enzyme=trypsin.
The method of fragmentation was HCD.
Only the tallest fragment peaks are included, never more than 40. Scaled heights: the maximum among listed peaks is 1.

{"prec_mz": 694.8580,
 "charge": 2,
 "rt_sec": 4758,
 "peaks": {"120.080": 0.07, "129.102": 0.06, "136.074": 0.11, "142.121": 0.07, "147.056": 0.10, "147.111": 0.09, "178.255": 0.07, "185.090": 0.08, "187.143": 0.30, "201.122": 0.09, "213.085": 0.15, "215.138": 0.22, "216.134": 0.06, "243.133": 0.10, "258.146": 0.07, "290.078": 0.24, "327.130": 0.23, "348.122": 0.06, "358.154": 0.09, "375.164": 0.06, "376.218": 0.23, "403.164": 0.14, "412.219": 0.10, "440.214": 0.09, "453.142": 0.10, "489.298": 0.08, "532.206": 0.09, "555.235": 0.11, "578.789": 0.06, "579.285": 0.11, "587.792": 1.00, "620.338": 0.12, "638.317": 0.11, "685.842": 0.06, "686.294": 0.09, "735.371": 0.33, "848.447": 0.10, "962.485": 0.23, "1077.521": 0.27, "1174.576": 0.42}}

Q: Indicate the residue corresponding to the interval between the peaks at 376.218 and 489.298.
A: Difference 113.080, in line with leucine or isoleucine (L/I) (residue mass 113.084).

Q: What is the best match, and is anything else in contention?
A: LTPDNIDMITQK
Confidence in the match: confident

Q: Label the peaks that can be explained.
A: 147.111: y1; 376.218: y3; 489.298: y4; 620.338: y5; 735.371: y6; 848.447: y7; 962.485: y8; 1077.521: y9; 1174.576: y10; 587.792: y10^2; 638.317: y11^2; 215.138: b2; 129.102: y1-H2O; 258.146: y2-NH3; 578.789: y10-H2O^2; 579.285: y10-NH3^2; 187.143: a2; 685.842: precursor-H2O^2; 185.090: PD-CO internal; 213.085: PD internal; 327.130: PDN internal; 440.214: PDNI internal; 555.235: PDNID internal

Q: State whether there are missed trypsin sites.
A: Zero missed sites.

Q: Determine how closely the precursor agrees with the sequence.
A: -0.2 ppm, based on a calculated m/z of 694.8581.

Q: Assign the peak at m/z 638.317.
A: m/z 638.317 represents y11^2, namely the last 11 residues (TPDNIDMITQK), charge 2+.